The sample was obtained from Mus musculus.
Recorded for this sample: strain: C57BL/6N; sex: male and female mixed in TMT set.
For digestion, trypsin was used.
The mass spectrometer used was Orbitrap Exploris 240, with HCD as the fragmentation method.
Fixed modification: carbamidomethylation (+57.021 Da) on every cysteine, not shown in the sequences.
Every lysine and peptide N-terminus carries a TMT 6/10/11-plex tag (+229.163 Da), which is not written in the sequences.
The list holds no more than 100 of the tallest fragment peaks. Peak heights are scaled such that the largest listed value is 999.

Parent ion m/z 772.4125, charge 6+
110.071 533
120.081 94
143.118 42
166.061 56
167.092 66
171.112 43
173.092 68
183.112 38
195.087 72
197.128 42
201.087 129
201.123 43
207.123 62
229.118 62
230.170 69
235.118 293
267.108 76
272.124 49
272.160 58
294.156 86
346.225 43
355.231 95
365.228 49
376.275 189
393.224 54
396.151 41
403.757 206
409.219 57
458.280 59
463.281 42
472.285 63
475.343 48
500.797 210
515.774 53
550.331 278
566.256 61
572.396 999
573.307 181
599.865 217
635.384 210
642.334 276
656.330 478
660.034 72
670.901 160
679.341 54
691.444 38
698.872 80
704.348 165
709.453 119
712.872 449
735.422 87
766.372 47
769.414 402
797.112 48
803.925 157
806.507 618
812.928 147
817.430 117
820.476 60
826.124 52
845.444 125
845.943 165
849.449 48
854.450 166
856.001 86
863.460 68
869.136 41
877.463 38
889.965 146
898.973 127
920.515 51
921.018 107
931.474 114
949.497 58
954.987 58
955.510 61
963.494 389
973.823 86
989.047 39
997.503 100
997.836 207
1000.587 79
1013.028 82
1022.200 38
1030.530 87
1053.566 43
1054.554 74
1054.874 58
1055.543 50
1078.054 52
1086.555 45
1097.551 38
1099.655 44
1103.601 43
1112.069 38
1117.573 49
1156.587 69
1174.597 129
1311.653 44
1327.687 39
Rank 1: IDDMLNVSGHLLSTAEVESALVEHEAVAEAAVVGHPHPVK, high
Formula: C198[13C]8H332N52[15N]2O64S
Calculated mass: 4628.4314 Da
Error: -0.0 ppm
Backbone bonds with an ion: 35 of 39
Neutral mass: 4628.431 Da
What each peak is: 110.071 (imm. H) | 143.118 (internal-AV-CO) | 167.092 (internal-GH-CO) | 171.112 (internal-AV) | 173.092 (internal-TA) | 183.112 (internal-LS-H2O) | 195.087 (internal-GH) | 197.128 (internal-PV) | 201.087 (internal-AE) | 201.123 (internal-LS) | 207.123 (internal-HP-CO) | 229.118 (internal-EV) | 230.170 (tag ion) | 235.118 (internal-HP) | 267.108 (internal-EH) | 272.124 (internal-AEA) | 272.160 (internal-SAL) | 294.156 (internal-VGH) | 355.231 (y4(2+)) | 376.275 (y1) | 393.224 (internal-VVGH) | 396.151 (internal-EHE) | 403.757 (y5(2+)) | 458.280 (b2) | 472.285 (y6(2+)) | 475.343 (y2) | 500.797 (y7(2+)) | 550.331 (y8(2+)) | 572.396 (y3) | 573.307 (b3) | 599.865 (y9(2+)) | 635.384 (y10(2+)) | 656.330 (b10(2+)) | 670.901 (y11(2+)) | 691.444 (y4-H2O) | 704.348 (b4) | 709.453 (y4) | 712.872 (b11(2+)) | 735.422 (y12(2+)) | 769.414 (b12(2+)) | 797.112 (y21(3+)) | 803.925 (b13-H2O(2+)) | 806.507 (y5) | 812.928 (b13(2+)) | 817.430 (b5) | 820.476 (y14(2+)) | 826.124 (y22(3+)) | 854.450 (b14-H2O(2+)) | 856.001 (y15(2+)) | 863.460 (b14(2+)) | 869.136 (y23(3+)) | 889.965 (b15-H2O(2+)) | 898.973 (b15(2+)) | 920.515 (y16(2+)) | 921.018 (y16(2+) M+1) | 931.474 (b6) | 954.987 (b16-NH3(2+)) | 963.494 (b16(2+)) | 973.823 (b25(3+)) | 989.047 (y17(2+)) | 997.503 (b26(3+)) | 997.836 (b26(3+) M+1) | 1000.587 (y7) | 1013.028 (b17(2+)) | 1053.566 (y18(2+)) | 1099.655 (y8) | 1112.069 (b19-H2O(2+)) | 1117.573 (b8) | 1156.587 (b20(2+)) | 1174.597 (b9) | 1311.653 (b10)